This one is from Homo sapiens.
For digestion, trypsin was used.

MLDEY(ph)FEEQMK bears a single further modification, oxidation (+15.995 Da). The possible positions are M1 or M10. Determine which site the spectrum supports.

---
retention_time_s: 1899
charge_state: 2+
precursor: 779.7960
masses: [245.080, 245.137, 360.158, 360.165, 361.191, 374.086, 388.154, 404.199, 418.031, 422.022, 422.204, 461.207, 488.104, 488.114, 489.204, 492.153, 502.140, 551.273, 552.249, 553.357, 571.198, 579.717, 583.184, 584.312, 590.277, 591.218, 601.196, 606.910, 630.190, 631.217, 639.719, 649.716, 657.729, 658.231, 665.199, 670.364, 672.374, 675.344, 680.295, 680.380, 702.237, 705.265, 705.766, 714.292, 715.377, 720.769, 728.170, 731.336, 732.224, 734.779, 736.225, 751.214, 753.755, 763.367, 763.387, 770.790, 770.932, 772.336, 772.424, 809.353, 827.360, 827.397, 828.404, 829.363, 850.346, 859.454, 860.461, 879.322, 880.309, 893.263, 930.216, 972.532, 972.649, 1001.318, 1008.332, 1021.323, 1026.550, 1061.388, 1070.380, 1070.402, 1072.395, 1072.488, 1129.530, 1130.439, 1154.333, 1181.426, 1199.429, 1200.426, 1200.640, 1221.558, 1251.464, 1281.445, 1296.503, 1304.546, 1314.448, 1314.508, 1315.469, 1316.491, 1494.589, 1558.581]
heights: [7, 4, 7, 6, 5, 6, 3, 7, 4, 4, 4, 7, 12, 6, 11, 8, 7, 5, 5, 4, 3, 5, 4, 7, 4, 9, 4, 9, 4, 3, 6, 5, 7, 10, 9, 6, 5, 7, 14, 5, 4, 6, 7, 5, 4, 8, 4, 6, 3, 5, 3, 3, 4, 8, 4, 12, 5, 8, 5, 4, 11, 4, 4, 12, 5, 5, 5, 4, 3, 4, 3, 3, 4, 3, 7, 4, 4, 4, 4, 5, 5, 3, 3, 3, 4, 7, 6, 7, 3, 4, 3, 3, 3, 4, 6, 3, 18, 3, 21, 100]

Site assignment: M10 (MLDEY(ph)FEEQM(ox)K). When tested against b4 at 489.204, y5 at 680.295 and y6 at 827.360, the placement at M10 holds and the placement at M1 does not.

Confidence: confident
Identified fragments: 1558.581: precursor, 680.295: y5, 770.790: precursor-H2O^2, 489.204: b4, 827.360: y6, 658.231: y9^2 13C, 591.218: y8-H2O^2, 1200.426: y8 13C, 657.729: y9^2, 1181.426: y8-H2O, 705.766: y10-NH3^2, 360.158: b3, 1008.332: b7, 461.207: a4, 1314.448: y9, 1199.429: y8, 705.265: y10-H2O^2, 1070.380: y7, 422.204: y3, 809.353: y6-H2O, 732.224: b5